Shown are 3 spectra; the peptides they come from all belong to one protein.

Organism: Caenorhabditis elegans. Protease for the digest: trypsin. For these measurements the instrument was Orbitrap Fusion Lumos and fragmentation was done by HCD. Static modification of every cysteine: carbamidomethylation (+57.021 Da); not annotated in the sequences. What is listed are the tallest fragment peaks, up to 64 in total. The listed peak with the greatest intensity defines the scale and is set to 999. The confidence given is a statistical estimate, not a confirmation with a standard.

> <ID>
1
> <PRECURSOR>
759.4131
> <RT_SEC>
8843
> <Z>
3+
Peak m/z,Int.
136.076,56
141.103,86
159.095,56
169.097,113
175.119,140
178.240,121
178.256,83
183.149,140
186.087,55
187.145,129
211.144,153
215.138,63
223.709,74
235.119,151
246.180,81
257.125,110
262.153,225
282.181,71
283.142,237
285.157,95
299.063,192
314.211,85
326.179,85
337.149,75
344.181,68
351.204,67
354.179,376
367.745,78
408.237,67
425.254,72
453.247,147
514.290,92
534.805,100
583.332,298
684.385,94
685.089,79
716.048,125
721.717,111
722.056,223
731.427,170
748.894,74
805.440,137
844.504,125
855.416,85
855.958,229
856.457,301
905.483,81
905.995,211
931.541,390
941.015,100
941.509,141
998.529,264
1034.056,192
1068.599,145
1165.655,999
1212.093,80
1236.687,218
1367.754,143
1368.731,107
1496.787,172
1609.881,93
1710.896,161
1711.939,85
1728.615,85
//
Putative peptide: IPANAVTIEMAPHSLMQAILR
Certainty: confident
Ion assignments:
y10+ 1165.66
y8+ 931.54
int PANA 354.18
y15++ isotope 856.46
y10++ 583.33
int PAN 283.14
y15++ 855.96
y20+++ isotope 722.06
y11+ 1236.69
y13+ 1496.79
y6+ 731.43
y15+ 1710.90
b2+ 211.14
int PH 235.12
int PANAV 453.25
y9+ 1068.60
y12+ 1367.75
y17++ isotope 941.51
y1+ 175.12
a2+ 183.15
y14++ 805.44
int TI-CO 187.15
y7+ 844.50
int PA 169.10
y20+++ 721.72
int ANA 257.13
y9++ 534.81
y17++ 941.02
int NAV 285.16
y14+ 1609.88
int PA-CO 141.10
int VTI 314.21
y16++ 905.48
y13++ 748.89
b3+ 282.18
int TIE 344.18
int TI 215.14
int AN 186.09

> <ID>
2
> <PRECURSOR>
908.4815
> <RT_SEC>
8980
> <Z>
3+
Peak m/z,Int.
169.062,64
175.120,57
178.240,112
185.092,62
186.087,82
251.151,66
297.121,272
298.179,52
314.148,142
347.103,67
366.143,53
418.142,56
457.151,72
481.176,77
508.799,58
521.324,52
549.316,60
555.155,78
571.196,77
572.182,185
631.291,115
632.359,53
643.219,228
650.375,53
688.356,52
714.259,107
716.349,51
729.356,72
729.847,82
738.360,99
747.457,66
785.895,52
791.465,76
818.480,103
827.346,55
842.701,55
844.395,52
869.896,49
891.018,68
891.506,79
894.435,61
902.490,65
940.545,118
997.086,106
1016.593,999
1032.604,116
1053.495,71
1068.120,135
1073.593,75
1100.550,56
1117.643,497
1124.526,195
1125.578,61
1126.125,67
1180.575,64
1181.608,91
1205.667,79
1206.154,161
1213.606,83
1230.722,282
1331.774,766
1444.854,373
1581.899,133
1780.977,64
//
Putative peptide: QGQCDAAIVAGAHLTLTPTAALQFLR
Certainty: confident
Ion assignments:
y9+ 1016.59
y12+ 1331.77
y10+ 1117.64
y13+ 1444.85
y11+ 1230.72
b3-NH3+ 297.12
b6-NH3+ 643.22
b12-H2O+ 1124.53
b5-NH3+ 572.18
b3+ 314.15
y21++ 1068.12
y14+ 1581.90
y18++ 940.55
y20++ 1032.60
b13-H2O++ 631.29
b7-NH3+ 714.26
y19++ 997.09
y7+ 818.48
b15-H2O++ 738.36
b2+ 186.09
y23++ 1205.67
b5-H2O+ 571.20
y14++ 791.47
b4-NH3+ 457.15
b11-H2O+ 1053.50
y17++ 891.02
int CDA 347.10
int HL 251.15
y6+ 747.46
parent-H2O+++ 902.49
b2-NH3+ 169.06
b18-NH3++ 894.44
y9++ 508.80
y1+ 175.12
int CDAA 418.14
b8-NH3+ 827.35

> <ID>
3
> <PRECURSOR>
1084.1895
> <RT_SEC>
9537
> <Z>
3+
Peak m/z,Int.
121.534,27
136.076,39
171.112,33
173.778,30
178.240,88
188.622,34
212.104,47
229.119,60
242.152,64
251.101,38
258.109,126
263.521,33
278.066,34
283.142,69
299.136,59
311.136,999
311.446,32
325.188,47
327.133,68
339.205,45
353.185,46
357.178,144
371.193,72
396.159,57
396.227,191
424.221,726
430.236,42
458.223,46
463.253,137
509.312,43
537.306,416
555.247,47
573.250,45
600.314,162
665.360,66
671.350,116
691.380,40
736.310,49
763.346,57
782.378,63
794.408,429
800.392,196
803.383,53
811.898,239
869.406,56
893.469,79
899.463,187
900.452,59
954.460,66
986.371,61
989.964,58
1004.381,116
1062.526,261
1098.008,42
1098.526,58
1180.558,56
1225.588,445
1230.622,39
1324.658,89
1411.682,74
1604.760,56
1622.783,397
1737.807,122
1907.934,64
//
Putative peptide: (pyro)-QAQLLQEVYSEAGIDPNSVYYVEAHGTGTK
Certainty: confident
Ion assignments:
b3+ 311.14
b4+ 424.22
y11+ 1225.59
b7+ 794.41
b5+ 537.31
y15+ 1622.78
y10+ 1062.53
y15++ 811.90
y8+ 800.39
a4+ 396.23
y9+ 899.46
y6+ 600.31
int QEV 357.18
y5+ 463.25
int QE 258.11
y16+ 1737.81
y7+ 671.35
y12+ 1324.66
b8+ 893.47
y13+ 1411.68
int LQE 371.19
a3+ 283.14
int YY 327.13
y18++ 954.46
b6+ 665.36
int QL 242.15
y18+ 1907.93
y8-H2O+ 782.38
int EV 229.12
int PNS 299.14
y16++ 869.41
y15-H2O+ 1604.76
y15-NH3++ 803.38
int YYVE 555.25
int PN 212.10
int LQE-H2O 353.19
a5+ 509.31
y21++ 1098.01
immonium Y 136.08
int GI 171.11

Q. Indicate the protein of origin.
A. Fatty acid synthase (fasn-1, P91871).